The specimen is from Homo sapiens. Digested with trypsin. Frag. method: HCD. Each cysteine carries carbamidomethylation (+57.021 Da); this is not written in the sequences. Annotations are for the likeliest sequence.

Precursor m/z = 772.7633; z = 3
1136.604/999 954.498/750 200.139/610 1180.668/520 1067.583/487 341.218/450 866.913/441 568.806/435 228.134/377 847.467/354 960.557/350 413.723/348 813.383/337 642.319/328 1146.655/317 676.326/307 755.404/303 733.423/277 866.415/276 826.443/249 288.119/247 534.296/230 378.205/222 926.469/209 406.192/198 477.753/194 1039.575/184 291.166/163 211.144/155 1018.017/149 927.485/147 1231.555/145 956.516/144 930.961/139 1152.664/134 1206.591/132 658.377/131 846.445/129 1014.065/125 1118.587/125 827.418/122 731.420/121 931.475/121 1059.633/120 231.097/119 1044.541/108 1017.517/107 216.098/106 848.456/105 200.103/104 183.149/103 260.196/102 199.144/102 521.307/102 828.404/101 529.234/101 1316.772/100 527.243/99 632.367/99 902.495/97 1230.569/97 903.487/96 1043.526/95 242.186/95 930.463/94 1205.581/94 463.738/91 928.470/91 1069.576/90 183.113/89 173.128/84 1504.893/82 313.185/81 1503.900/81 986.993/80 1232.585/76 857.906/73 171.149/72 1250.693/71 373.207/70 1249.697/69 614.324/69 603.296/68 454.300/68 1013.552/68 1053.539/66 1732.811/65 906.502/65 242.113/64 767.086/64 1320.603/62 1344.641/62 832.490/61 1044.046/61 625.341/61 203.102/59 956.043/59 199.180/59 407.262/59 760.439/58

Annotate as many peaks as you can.
y3 +GSK (291.17); y4 +N(+0.98) (406.19); y7 +GNV (676.33); y8 +H (813.38); y9 +L (926.47); y9²⁺ (463.74); y11 +PL (1136.60); y11²⁺ (568.81); y12 +L (1249.70); b4 (529.23); b5 +I (642.32); b6 +L (755.40); b6²⁺ (378.21); b7 +A (826.44); b7²⁺ (413.72); b8 +Q (954.50); b8²⁺ (477.75); b9 +L (1067.58); b9²⁺ (534.30); b10 +L (1180.67); b13 +PLL (1503.90); b16²⁺ +HGN (906.50); b17²⁺ +V (956.04); b18²⁺ +N(+0.98) (1013.55); y11-H2O (1118.59); y19-H2O²⁺ (1014.07); a5 (614.32); precursor-NH3³⁺ (767.09); int(LP-CO) (183.15); int(AQ) (200.10); int(LP) (211.14); int(LAQ) (313.19); y12 13C (1250.69); b13 13C (1504.89)

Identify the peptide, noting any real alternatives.
* RDEQILAQLLPLLHGNVN(+0.98)GSK (confidence 0.99)

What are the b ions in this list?
b4, b5, b6, b7, b8, b9, b10, b13, b16, b17 and b18.